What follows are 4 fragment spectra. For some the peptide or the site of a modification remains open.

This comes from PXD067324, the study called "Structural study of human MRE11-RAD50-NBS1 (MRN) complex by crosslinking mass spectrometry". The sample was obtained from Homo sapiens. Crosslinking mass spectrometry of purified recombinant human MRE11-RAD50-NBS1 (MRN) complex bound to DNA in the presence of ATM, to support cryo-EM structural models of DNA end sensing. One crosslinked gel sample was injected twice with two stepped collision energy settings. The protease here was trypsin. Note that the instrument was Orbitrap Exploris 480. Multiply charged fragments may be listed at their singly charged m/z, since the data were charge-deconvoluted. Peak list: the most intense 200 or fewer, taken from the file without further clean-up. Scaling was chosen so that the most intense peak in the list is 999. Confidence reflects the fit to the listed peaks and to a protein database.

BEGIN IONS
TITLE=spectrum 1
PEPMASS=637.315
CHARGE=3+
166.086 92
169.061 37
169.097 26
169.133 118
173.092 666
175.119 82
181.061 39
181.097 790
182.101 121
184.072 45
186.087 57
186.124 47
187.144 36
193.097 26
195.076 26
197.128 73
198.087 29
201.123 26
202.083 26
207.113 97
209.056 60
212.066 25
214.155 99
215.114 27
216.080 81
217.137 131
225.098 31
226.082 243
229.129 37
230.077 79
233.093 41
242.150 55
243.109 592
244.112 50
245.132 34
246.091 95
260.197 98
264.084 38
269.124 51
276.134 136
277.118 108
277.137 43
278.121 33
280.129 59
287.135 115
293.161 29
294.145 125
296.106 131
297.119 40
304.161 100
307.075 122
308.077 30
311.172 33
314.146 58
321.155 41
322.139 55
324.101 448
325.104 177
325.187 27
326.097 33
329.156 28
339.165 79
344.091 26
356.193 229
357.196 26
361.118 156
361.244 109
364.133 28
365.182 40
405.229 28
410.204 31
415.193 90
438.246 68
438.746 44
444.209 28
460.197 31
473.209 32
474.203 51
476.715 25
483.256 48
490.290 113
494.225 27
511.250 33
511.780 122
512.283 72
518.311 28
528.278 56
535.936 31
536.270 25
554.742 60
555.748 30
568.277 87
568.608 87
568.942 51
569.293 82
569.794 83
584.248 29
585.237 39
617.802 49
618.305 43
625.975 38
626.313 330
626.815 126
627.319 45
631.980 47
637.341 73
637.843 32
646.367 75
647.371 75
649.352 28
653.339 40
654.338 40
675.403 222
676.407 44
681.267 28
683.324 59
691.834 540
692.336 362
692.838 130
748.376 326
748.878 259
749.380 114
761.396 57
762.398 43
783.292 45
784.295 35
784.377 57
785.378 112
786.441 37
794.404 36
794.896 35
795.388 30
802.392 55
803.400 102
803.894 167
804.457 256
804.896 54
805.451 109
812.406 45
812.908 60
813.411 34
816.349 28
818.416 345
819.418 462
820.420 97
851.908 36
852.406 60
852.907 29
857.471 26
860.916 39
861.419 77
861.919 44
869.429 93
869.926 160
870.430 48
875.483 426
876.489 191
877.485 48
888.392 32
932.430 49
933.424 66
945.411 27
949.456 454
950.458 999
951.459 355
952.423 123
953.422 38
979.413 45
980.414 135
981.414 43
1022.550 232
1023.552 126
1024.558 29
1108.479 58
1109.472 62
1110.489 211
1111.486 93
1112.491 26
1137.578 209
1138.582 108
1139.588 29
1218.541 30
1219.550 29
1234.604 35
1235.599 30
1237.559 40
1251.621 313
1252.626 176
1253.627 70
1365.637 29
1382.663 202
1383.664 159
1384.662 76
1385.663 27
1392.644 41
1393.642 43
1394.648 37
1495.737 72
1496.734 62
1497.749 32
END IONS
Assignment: TANQLMNDFAEK[+57.0215]ETLK, probability 90%
Explained intensity: 43%
What each peak is:
- b2, 173.092
- y2, 260.197
- b3-H2O, 269.124
- b3, 287.135
- internal ANQ, 314.146
- internal NQL, 356.193
- internal NQL isotope, 357.196
- internal MND, 361.118
- y3, 361.244
- b4, 415.193
- y7 2+, 438.246
- y7 2+ isotope, 438.746
- internal EK[+57.0215]E, 444.209
- internal LMND, 474.203
- y4, 490.290
- b5-NH3, 511.250
- y8 2+, 511.780
- y8 2+ isotope, 512.283
- b5, 528.278
- y9 2+, 569.293
- y9 2+ isotope, 569.794
- y10-NH3 2+, 617.802
- y10-NH3 2+ isotope, 618.305
- y10 2+, 626.313
- y10 2+ isotope, 626.815
- y10 2+ 2nd isotope, 627.319
- y5, 675.403
- y5 isotope, 676.407
- y11-NH3 2+, 683.324
- y11 2+, 691.834
- y11 2+ isotope, 692.336
- y11 2+ 2nd isotope, 692.838
- y12 2+, 748.376
- y12 2+ isotope, 748.878
- y12 2+ 2nd isotope, 749.380
- y6-H2O, 786.441
- y13-H2O 2+, 803.400
- y13-NH3 2+, 803.894
- y13 2+, 812.406
- y13 2+ isotope, 812.908
- y13 2+ 2nd isotope, 813.411
- y7-H2O, 857.471
- y14-NH3 2+, 860.916
- y14-NH3 2+ isotope, 861.419
- y14-NH3 2+ 2nd isotope, 861.919
- y14 2+, 869.429
- y14 2+ isotope, 869.926
- y14 2+ 2nd isotope, 870.430
- y7, 875.483
- y7 isotope, 876.489
- y7 2nd isotope, 877.485
- b8, 888.392
- y8, 1022.550
- y8 isotope, 1023.552
- y8 2nd isotope, 1024.558
- y9, 1137.578
- y9 isotope, 1138.582
- y9 2nd isotope, 1139.588
- y10-NH3, 1234.604
- y10-NH3 isotope, 1235.599
- y10, 1251.621
- y10 isotope, 1252.626
- y10 2nd isotope, 1253.627
- y11-NH3, 1365.637
- y11, 1382.663
- y11 isotope, 1383.664
- y11 2nd isotope, 1384.662
- y11 3rd isotope, 1385.663
- y12, 1495.737
- y12 isotope, 1496.734
- y12 2nd isotope, 1497.749

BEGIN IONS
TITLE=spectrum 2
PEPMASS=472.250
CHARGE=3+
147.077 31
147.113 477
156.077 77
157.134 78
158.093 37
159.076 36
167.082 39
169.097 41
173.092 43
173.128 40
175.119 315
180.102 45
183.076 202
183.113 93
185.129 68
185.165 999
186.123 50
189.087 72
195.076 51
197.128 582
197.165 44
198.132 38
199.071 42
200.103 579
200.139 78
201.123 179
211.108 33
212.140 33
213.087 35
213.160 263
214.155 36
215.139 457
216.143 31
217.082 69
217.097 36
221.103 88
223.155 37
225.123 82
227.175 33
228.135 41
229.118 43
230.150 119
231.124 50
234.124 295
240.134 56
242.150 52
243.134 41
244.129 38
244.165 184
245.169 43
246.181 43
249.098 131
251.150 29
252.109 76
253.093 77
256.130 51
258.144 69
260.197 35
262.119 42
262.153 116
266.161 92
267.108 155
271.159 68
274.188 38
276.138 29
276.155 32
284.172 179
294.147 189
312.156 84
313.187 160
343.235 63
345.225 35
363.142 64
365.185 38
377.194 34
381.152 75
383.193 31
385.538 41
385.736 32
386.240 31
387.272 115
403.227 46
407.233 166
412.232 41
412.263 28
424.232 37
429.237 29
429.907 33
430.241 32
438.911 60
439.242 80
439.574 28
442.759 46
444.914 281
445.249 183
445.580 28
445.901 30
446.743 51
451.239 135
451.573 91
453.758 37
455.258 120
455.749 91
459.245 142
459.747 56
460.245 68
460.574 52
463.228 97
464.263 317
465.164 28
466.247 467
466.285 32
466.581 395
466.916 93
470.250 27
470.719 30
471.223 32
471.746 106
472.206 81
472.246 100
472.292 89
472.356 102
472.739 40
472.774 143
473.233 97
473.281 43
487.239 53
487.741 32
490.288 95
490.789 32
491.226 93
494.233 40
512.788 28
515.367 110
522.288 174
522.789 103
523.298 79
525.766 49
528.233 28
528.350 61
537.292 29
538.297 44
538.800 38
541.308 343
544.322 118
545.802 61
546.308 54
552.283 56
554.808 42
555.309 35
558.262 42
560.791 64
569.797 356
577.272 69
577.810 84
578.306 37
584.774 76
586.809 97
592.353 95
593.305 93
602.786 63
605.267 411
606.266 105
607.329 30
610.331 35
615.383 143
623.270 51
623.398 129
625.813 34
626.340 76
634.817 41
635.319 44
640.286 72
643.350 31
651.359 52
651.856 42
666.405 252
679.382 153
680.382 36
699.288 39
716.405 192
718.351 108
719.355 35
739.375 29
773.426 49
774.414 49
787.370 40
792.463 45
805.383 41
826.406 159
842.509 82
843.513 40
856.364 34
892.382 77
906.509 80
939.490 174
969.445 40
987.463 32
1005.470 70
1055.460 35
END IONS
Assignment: EIEHNLSK[+57.0215]IM[+15.9949]K, probability 75% / something unlisted, probability 25%
What each peak is:
- y1, 147.113
- a2, 215.139
- a2 isotope, 216.143
- b2-H2O, 225.123
- y2-CH4SO, 230.150
- b2, 243.134
- y2-H2O, 276.138
- y2, 294.147
- y3-CH4SO, 343.235
- internal EHN-H2O, 363.142
- internal EHN, 381.152
- internal LSK[+57.0215], 386.240
- y3, 407.233
- y10 3+, 429.237
- y7 2+, 453.758
- prec-H2O 3+, 466.247
- prec-H2O 3+ isotope, 466.581
- prec-H2O 3+ 2nd isotope, 466.916
- y8-CH4SO 2+, 490.288
- y8-CH4SO 2+ isotope, 490.789
- b4-H2O, 491.226
- internal IEHN, 494.233
- y8 2+, 522.288
- y8 2+ isotope, 522.789
- y4-CH4SO, 528.350
- y9-CH4SO 2+, 554.808
- y9-CH4SO 2+ isotope, 555.309
- y9 2+, 586.809
- y4, 592.353
- b5-H2O, 605.267
- b5-H2O isotope, 606.266
- y5-CH4SO, 615.383
- b10-H2O 2+, 625.813
- b10 2+, 634.817
- b10 2+ isotope, 635.319
- y10 2+, 643.350
- y5, 679.382
- y5 isotope, 680.382
- b6-H2O, 718.351
- b6-H2O isotope, 719.355
- y6, 792.463
- b7-H2O, 805.383
- y7-CH4SO, 842.509
- y7-CH4SO isotope, 843.513
- y7, 906.509

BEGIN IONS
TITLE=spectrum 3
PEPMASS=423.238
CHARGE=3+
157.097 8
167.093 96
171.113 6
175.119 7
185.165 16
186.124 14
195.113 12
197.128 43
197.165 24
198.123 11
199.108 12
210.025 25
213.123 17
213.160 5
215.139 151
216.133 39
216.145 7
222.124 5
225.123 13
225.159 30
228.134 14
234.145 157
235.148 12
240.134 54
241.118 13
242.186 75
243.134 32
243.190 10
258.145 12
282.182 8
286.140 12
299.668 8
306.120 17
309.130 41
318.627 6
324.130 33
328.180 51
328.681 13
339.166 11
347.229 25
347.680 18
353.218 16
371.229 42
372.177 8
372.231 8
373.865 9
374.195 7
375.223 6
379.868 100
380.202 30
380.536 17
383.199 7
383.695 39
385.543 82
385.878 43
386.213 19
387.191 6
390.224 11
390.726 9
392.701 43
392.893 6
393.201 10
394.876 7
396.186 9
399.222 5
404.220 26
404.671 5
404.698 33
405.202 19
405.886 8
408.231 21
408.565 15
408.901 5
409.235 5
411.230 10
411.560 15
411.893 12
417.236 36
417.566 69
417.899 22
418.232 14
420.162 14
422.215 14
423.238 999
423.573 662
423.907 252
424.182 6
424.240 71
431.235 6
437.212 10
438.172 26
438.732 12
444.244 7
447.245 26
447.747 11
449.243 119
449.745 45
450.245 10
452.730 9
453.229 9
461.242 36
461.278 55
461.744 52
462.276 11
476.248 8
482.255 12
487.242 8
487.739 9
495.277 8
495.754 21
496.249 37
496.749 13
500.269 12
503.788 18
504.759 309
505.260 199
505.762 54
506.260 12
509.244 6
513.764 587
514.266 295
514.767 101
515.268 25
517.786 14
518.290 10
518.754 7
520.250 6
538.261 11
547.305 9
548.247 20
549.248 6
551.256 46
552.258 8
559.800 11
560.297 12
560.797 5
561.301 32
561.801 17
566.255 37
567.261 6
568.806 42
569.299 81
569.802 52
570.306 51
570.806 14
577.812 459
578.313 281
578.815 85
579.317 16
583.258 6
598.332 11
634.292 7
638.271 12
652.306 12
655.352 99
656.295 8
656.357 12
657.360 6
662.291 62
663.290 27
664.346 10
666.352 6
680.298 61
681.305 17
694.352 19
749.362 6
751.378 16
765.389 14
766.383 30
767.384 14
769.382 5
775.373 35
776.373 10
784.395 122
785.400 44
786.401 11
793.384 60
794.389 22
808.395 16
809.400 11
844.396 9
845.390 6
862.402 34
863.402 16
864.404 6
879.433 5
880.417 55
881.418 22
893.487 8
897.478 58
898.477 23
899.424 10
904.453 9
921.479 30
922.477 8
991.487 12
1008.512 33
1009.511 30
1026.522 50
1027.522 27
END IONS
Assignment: LKEIEH[+57.0215]NLSK, probability 75% / something unlisted, probability 25%
What each peak is:
- internal EI-CO, 215.139
- y2-H2O, 216.133
- internal EI-H2O, 225.123
- b2-NH3, 225.159
- internal NL, 228.134
- y2, 234.145
- y2 isotope, 235.148
- internal KE-H2O, 240.134
- b2, 242.186
- internal EI, 243.134
- b2 isotope, 243.190
- internal KE, 258.145
- internal EH[+57.0215]-H2O, 306.120
- internal H[+57.0215]N, 309.130
- internal EH[+57.0215], 324.130
- y5 2+, 328.180
- y5 2+ isotope, 328.681
- y3, 347.229
- b3-H2O, 353.218
- b3, 371.229
- internal EIE, 372.177
- b3 isotope, 372.231
- y6-H2O 2+, 383.695
- y9 3+, 385.543
- y9 3+ isotope, 385.878
- y9 3+ 2nd isotope, 386.213
- y6 2+, 392.701
- y6 2+ isotope, 393.201
- b6 2+, 404.220
- prec-H2O 3+, 417.236
- prec-NH3 3+, 417.566
- prec-NH3 3+ isotope, 417.899
- prec-NH3 3+ 2nd isotope, 418.232
- internal EH[+57.0215]N-H2O, 420.162
- internal H[+57.0215]NL, 422.215
- prec 3+, 423.238
- prec 3+ isotope, 423.573
- prec 3+ 2nd isotope, 423.907
- prec 3+ 3rd isotope, 424.240
- internal IEH[+57.0215], 437.212
- internal EH[+57.0215]N, 438.172
- y4-NH3, 444.244
- y7 2+, 449.243
- y7 2+ isotope, 449.745
- y7 2+ 2nd isotope, 450.245
- b7-NH3 2+, 452.730
- b7-NH3 2+ isotope, 453.229
- b7 2+, 461.242
- internal KEIE, 500.269
- y8-H2O 2+, 504.759
- y8-H2O 2+ isotope, 505.260
- y8-H2O 2+ 2nd isotope, 505.762
- y8-H2O 2+ 3rd isotope, 506.260
- internal H[+57.0215]NLS, 509.244
- y8 2+, 513.764
- y8 2+ isotope, 514.266
- y8 2+ 2nd isotope, 514.767
- y8 2+ 3rd isotope, 515.268
- b8 2+, 517.786
- b8 2+ isotope, 518.290
- internal IEH[+57.0215]N, 551.256
- internal IEH[+57.0215]N isotope, 552.258
- b9 2+, 561.301
- b9 2+ isotope, 561.801
- internal EIEH[+57.0215], 566.255
- internal EIEH[+57.0215] isotope, 567.261
- y9-H2O 2+, 568.806
- y9-NH3 2+, 569.299
- y9-NH3 2+ isotope, 569.802
- y9-NH3 2+ 2nd isotope, 570.306
- y9-NH3 2+ 3rd isotope, 570.806
- y9 2+, 577.812
- y9 2+ isotope, 578.313
- y9 2+ 2nd isotope, 578.815
- y9 2+ 3rd isotope, 579.317
- y5, 655.352
- y5 isotope, 656.357
- y5 2nd isotope, 657.360
- y6-H2O, 766.383
- y6-H2O isotope, 767.384
- y6, 784.395
- y6 isotope, 785.400
- y6 2nd isotope, 786.401
- a7, 893.487
- y7, 897.478
- y7 isotope, 898.477
- b7-NH3, 904.453
- b7, 921.479
- b7 isotope, 922.477
- y8-H2O, 1008.512
- y8-H2O isotope, 1009.511
- y8, 1026.522
- y8 isotope, 1027.522

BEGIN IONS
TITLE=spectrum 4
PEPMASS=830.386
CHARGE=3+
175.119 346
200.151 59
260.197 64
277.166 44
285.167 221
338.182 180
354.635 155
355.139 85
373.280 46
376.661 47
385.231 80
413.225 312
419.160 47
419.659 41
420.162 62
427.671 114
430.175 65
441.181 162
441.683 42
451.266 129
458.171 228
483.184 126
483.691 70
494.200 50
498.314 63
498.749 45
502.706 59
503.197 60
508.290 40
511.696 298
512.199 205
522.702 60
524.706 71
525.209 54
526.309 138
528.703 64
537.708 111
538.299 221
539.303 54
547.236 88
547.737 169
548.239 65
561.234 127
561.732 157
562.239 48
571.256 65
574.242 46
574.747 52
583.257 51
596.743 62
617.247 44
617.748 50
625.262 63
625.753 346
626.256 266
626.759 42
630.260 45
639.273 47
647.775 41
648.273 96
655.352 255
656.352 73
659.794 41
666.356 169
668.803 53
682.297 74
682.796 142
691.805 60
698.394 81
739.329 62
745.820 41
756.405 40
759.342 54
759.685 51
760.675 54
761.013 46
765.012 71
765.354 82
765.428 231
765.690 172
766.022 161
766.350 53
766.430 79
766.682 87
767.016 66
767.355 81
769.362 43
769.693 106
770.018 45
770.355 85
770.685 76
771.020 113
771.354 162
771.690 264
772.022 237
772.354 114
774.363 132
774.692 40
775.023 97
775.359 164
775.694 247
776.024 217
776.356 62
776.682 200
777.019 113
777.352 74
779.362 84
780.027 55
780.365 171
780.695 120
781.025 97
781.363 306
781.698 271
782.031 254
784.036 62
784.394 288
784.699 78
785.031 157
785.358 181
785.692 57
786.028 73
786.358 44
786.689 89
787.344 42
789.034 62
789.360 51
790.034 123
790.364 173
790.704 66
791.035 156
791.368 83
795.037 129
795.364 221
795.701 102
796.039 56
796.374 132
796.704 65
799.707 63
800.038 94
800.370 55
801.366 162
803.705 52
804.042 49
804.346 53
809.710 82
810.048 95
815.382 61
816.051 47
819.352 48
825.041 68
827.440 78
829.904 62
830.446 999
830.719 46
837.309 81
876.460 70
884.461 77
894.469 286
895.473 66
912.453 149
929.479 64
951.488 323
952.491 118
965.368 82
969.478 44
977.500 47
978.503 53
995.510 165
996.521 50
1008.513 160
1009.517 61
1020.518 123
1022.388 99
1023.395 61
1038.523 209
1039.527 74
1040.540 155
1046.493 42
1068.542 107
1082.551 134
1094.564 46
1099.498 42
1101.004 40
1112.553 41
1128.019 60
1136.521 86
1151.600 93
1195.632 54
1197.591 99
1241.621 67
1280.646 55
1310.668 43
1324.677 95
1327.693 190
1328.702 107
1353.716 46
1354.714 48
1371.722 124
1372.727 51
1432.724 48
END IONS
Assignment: RQQLEEQTVELSTEVQSLYR + an iron(III) ion in place of three protons (+52.911 Da) (site open), probability 90%
What each peak is:
- y1, 175.119
- b2, 285.167
- y2, 338.182
- a3, 385.231
- b3, 413.225
- b6 2+, 419.160
- b6 2+ isotope, 419.659
- y3, 451.266
- b7 2+, 483.184
- a4, 498.314
- b8-H2O 2+, 524.706
- b8-H2O 2+ isotope, 525.209
- b4, 526.309
- y4, 538.299
- y4 isotope, 539.303
- b9-H2O 2+, 574.242
- b9-H2O 2+ isotope, 574.747
- b5, 655.352
- b5 isotope, 656.352
- y5, 666.356
- y6, 765.428
- b6, 837.309
- y7-H2O, 876.460
- y7, 894.469
- y7 isotope, 895.473
- b7, 965.368
- y8-H2O, 977.500
- y8-H2O isotope, 978.503
- y8, 995.510
- y8 isotope, 996.521
- y9, 1082.551
- y10, 1195.632
- y11, 1324.677